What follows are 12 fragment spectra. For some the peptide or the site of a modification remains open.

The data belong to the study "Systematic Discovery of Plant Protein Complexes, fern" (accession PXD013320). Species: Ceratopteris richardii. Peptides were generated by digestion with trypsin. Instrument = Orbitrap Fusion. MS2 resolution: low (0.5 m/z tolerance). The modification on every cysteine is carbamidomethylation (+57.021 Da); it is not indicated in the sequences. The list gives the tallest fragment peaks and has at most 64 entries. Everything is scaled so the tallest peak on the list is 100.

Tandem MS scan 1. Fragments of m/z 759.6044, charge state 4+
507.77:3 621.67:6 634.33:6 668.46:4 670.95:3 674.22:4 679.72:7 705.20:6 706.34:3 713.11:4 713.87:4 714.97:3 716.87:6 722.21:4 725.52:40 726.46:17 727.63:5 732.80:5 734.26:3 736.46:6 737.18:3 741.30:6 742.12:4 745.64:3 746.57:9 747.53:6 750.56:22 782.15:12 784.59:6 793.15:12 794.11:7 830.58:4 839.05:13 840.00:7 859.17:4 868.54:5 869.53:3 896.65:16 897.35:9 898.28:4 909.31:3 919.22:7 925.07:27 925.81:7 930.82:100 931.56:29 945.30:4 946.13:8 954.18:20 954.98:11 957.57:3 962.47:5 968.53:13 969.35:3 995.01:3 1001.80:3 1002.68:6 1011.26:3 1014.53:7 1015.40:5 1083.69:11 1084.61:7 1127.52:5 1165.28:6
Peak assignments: no ion series assigned
Possible identities: none found

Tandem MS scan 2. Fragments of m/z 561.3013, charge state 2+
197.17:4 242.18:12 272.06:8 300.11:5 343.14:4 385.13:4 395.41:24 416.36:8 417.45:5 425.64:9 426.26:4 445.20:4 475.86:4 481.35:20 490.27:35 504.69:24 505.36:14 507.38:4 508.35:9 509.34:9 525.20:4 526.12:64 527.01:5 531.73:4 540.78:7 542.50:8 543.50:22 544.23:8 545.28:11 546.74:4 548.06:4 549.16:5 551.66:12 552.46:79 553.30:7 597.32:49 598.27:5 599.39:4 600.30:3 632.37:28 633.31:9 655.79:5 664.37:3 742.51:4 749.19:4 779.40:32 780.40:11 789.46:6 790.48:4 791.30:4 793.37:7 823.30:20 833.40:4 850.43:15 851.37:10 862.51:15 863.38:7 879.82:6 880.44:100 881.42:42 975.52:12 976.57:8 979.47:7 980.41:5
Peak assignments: 272.06 = b3 | 343.14 = b4 | 416.36 = y3 | 425.64 = y7++ | 481.35 = y8-H2O++ | 490.27 = b5 or y8++ | 526.12 = y9++ | 545.28 = y4 | 552.46 = precursor-H2O++ | 632.37 = y5 | 633.31 = y5 13C | 779.40 = y6 | 780.40 = y6 13C | 833.40 = y7-NH3 | 850.43 = y7 | 851.37 = y7 13C | 979.47 = y8 | 980.41 = y8 13C
Possible identities:
1. AAEAFSELKR (0.98)
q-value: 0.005

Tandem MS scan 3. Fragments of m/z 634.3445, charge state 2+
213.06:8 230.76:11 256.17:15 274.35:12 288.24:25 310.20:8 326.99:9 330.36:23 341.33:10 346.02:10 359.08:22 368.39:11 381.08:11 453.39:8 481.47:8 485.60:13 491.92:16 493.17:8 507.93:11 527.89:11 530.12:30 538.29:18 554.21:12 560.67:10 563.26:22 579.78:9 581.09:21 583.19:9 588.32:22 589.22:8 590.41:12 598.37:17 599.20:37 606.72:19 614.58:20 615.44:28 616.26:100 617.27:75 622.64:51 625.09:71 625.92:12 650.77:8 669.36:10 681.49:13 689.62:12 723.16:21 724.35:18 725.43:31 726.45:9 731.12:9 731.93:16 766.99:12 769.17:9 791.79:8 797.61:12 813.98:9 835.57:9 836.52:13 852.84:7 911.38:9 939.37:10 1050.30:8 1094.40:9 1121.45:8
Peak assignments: no ion series assigned
Possible identities: none found

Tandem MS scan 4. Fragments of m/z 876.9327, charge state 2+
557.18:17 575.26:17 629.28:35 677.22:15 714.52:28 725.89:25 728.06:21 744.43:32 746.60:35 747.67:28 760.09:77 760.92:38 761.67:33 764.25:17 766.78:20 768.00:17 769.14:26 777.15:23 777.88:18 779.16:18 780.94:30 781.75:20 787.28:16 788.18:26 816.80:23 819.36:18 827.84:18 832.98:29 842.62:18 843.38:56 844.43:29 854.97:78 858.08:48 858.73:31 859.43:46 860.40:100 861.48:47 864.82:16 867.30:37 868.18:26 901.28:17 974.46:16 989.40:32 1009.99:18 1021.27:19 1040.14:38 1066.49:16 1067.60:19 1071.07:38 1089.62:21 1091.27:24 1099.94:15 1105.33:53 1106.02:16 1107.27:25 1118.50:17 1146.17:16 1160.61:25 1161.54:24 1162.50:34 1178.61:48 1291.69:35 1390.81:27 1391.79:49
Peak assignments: 557.18 = y5-H2O | 575.26 = y5 or b5-H2O | 764.25 = b7 | 779.16 = y7 | 859.43 = b8-H2O or y8-NH3 | 974.46 = b9 | 989.40 = y9 | 1160.61 = y11 | 1178.61 = b11 | 1291.69 = b12 | 1390.81 = b13
Possible identities:
1. FLANFGNLPGFLVDDN (0.75)

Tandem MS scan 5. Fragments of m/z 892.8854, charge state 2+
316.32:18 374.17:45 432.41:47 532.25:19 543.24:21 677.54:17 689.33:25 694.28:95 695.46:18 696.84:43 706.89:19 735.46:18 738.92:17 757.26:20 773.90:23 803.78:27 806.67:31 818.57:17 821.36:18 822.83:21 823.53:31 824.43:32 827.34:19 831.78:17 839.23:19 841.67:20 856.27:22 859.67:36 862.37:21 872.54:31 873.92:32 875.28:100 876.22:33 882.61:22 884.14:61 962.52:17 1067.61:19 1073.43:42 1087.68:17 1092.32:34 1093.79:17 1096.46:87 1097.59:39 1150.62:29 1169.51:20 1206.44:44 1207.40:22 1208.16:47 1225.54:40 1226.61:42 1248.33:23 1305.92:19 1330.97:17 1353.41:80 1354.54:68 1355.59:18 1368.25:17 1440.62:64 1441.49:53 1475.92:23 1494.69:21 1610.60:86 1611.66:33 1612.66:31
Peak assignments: no ion series assigned
Possible identities: none found

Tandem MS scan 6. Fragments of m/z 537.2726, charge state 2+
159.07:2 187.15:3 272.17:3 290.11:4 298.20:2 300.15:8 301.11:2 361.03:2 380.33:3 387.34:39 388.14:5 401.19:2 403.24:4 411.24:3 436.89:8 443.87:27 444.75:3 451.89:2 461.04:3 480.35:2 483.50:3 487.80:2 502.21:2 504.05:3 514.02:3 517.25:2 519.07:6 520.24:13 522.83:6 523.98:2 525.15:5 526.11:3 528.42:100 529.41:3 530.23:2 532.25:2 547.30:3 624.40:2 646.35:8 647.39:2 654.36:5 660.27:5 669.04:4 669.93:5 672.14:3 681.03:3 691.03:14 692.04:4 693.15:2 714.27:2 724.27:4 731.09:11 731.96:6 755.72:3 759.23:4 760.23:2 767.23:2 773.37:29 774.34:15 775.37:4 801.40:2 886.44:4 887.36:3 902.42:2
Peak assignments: no ion series assigned
Possible identities: not identified

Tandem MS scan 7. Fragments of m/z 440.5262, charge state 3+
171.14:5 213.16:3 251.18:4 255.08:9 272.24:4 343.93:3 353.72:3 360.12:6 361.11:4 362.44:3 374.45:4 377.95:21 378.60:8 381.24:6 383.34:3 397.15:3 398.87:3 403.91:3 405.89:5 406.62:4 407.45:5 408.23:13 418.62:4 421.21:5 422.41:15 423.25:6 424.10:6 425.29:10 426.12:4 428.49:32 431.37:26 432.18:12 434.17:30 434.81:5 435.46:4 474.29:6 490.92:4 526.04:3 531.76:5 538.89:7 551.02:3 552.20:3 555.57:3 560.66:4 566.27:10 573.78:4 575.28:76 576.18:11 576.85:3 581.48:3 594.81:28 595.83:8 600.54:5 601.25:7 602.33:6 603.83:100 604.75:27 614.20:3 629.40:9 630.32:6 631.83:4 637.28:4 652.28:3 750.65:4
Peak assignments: 171.14 = b2 | 566.27 = y10-H2O++ | 575.28 = y10++ | 594.81 = y11-H2O++ | 601.25 = y5 | 603.83 = y11++
Possible identities:
1. LGSDSVCSDSHR (0.95)
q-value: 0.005

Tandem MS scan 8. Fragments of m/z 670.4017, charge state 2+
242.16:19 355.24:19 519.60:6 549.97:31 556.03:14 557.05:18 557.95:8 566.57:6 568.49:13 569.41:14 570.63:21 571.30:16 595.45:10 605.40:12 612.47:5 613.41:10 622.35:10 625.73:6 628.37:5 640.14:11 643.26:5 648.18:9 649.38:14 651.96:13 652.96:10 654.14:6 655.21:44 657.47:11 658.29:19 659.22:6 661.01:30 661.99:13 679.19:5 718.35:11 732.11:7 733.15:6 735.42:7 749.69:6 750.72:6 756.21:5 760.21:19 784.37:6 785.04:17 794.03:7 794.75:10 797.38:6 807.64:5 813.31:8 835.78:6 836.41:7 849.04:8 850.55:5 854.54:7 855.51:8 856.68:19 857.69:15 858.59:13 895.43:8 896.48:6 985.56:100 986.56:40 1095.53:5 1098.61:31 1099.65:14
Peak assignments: 242.16 = b2 | 355.24 = b3 | 549.97 = y10++ | 605.40 = y5 or b6-NH3 | 622.35 = b6 | 661.01 = precursor-H2O++ | 718.35 = y6 | 735.42 = b7 | 836.41 = b8 | 985.56 = y9 | 986.56 = y9 13C | 1098.61 = y10 | 1099.65 = y10 13C
Possible identities:
1. LQLPAVITTDLR (0.70)

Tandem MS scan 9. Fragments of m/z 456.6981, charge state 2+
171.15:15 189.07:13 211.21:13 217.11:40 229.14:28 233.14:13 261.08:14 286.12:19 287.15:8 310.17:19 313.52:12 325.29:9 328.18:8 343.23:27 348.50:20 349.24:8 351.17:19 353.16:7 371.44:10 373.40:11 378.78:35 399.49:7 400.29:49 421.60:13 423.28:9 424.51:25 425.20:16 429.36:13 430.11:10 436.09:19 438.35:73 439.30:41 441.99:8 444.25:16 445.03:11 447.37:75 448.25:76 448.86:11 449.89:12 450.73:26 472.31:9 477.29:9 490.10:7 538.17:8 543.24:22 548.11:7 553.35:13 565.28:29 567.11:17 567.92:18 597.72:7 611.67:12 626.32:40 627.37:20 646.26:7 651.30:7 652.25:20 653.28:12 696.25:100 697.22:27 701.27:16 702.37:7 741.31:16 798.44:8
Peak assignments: no ion series assigned
Possible identities: not identified

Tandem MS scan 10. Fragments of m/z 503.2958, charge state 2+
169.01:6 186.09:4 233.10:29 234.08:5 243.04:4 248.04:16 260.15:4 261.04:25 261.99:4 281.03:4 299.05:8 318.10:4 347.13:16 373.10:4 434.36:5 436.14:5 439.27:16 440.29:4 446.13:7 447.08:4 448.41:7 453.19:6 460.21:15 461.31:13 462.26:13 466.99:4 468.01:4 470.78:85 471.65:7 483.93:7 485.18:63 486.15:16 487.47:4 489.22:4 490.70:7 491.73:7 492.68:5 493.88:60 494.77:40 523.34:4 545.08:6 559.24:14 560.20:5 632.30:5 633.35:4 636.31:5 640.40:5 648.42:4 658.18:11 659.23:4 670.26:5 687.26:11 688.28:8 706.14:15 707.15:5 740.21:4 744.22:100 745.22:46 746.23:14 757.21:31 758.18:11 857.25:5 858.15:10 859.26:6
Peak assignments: 233.10 = a2 | 243.04 = b2-H2O | 248.04 = y2 | 261.04 = b2 | 318.10 = b3 | 347.13 = y3 | 446.13 = b4 | 460.21 = y4 | 493.88 = precursor-H2O++ | 545.08 = b5 | 559.24 = y5 | 560.20 = y5 13C | 658.18 = b6 | 659.23 = b6 13C | 670.26 = y6-NH3 | 687.26 = y6 | 740.21 = b7-NH3 | 744.22 = y7 | 745.22 = y7 13C | 757.21 = b7 | 758.18 = b7 13C
Possible identities:
1. M(+15.99)LGQVLVTK at M+1 (0.90)

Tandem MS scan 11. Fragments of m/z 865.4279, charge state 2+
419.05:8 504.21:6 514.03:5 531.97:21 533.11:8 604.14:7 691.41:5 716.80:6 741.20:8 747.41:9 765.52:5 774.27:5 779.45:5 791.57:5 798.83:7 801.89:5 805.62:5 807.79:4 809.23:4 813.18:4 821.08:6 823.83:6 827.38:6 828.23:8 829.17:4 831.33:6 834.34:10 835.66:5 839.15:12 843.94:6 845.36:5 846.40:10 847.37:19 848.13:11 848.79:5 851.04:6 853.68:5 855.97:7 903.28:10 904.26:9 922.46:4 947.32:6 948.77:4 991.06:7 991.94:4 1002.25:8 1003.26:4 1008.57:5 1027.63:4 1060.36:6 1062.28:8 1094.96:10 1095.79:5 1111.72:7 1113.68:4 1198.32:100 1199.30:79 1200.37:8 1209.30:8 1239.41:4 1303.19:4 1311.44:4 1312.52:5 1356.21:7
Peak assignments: 419.05 = b4 | 514.03 = b5-H2O | 531.97 = b5 | 533.11 = b5 13C | 604.14 = y6 | 809.23 = b8-H2O | 827.38 = b8 | 903.28 = y9 | 1002.25 = y10 | 1003.26 = y10 13C | 1198.32 = y12 | 1199.30 = y12 13C | 1311.44 = y13
Possible identities:
1. SSDEIPVVDLAGLDGDK (0.35)

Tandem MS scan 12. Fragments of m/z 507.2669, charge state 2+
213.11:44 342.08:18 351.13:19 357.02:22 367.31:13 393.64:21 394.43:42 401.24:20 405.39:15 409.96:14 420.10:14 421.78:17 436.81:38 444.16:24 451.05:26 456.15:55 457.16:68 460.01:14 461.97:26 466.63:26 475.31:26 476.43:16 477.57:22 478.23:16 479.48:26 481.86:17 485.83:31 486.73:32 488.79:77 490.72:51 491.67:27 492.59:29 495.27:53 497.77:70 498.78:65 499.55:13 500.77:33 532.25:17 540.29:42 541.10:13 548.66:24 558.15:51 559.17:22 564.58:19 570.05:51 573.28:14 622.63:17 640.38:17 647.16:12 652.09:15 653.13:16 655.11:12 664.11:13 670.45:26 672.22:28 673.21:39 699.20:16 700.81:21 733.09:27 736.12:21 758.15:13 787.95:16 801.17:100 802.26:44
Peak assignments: 213.11 = b2 | 342.08 = b3 | 456.15 = y4 | 558.15 = b5 | 559.17 = b5 13C | 672.22 = y6 | 801.17 = y7 | 802.26 = y7 13C
Possible identities:
1. LVESEPSPR (0.65)